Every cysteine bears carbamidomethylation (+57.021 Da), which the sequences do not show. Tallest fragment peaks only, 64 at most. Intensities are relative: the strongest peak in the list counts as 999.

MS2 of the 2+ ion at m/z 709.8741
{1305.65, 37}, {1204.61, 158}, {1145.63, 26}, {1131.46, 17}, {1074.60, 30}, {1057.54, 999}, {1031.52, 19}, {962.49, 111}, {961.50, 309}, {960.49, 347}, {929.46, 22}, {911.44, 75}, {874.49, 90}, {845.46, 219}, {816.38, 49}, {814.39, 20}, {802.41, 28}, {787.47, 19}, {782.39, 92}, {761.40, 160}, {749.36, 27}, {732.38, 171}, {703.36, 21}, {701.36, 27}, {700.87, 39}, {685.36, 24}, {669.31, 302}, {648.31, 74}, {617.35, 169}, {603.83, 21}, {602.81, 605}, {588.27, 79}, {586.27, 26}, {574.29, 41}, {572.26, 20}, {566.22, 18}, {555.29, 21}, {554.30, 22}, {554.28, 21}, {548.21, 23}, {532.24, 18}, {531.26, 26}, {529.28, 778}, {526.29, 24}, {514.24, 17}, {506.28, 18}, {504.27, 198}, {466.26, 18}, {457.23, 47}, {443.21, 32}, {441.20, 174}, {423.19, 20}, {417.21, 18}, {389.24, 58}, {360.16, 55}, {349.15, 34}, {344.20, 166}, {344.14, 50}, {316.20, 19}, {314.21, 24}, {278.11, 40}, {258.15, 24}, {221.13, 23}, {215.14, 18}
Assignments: b2 215.14; y2-H2O 258.15; DLD internal 344.14; b3-H2O 344.20; FPD internal 360.16; y3 389.24; PDLD internal 441.20; DLDI internal 457.23; y4 504.27; y9(2+) 529.28; b5 574.29; y10(2+) 602.81; y5 617.35; PDLDID internal 669.31; p-H2O(2+) 700.87; p-NH3(2+) 701.36; y6 732.38; b7 802.41; y7 845.46; y8 960.49; y9 1057.54; y10 1204.61; y11 1305.65
Leading candidate: LTFPDLDIDIEK
Est. probability: 50%
Also possible: LTFPDLDLDIEK (confidence 50%)

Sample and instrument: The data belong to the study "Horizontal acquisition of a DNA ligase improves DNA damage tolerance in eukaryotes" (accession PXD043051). Sample source (organism): Adineta vaga. Sample conditions: material: whole animal soluble protein extract. Enzyme used for proteolysis: trypsin. The instrument in this experiment was timsTOF Pro.